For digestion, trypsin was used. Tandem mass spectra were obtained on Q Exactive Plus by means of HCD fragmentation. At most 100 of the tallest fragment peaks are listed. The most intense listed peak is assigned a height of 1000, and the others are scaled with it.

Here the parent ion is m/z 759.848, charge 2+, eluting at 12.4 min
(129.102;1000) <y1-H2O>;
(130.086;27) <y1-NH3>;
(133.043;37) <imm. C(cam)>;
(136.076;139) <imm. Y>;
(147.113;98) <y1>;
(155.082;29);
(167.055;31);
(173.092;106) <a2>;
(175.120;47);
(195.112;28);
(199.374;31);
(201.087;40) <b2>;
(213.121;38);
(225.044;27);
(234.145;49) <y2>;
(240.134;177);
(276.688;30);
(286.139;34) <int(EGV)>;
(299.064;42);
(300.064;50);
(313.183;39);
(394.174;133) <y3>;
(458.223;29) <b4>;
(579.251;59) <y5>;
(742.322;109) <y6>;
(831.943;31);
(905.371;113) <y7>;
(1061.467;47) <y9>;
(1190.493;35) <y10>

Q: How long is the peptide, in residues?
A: It contains 13 residues.

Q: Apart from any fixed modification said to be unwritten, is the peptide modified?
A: Yes (carbamidomethylation on C11).

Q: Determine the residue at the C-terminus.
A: Lysine, written K.

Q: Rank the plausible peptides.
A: AEKEGVYYGQC(cam)SK
Estimated confidence: 0.99

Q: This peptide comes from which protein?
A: Cytochrome c oxidase subunit 2 (LMG27198_34440, A0A9W6GWM8, Methylocystis echinoides), residues 229 to 241.

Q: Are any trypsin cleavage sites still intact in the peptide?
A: 1 missed: after K3.

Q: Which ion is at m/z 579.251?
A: The signal at m/z 579.251 corresponds to y5, namely the last 5 residues (GQCSK), charge 1+.